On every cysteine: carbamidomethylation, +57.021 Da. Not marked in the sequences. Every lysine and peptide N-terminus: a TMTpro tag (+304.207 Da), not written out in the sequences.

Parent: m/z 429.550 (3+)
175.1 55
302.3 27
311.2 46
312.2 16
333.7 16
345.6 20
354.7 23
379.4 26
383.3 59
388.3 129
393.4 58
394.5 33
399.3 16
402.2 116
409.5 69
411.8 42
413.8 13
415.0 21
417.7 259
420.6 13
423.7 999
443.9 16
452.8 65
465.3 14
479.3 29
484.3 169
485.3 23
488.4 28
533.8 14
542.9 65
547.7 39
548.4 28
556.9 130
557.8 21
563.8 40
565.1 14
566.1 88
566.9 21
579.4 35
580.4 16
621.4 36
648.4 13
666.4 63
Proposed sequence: CNSHTAHR - almost certain, 99%
Mods: only the fixed ones; Calculated mass: 1285.6270 Da; Share of listed intensity explained: 63%; Bonds covered: 7 of 7; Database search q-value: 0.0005; Source protein: Large ribosomal subunit protein bL33 (rpmG, A0A5P2ARH1); Organism: Streptomyces venezuelae; Residues the ladder does not order: none
Fragment annotation:
- y1, 175.1
- y5^2+, 311.2
- y6^2+, 354.7
- y3, 383.3
- b4^2+, 402.2
- y7^2+, 411.8
- prec-18^3+, 423.7
- b5^2+, 452.8
- y4, 484.3
- y4 13C, 485.3
- b6^2+, 488.4
- b7^2+, 556.9
- b2, 579.4
- b2 13C, 580.4
- y5, 621.4
- b3, 666.4

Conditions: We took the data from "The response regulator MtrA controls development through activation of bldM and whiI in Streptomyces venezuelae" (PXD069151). The sample derives from Streptomyces venezuelae. Experimental condition: strain: NRRL B-65442; material: mycelium from agar colonies; time: 5 days; mixed channels: wild type and mtrA deletion, each on MYM agar and R2YE agar; genome: NZ_CP018074.1. Digestion: trypsin. Mass spectrometer Orbitrap Eclipse, fragmentation CID. MS2 resolution: low (0.5 m/z tolerance).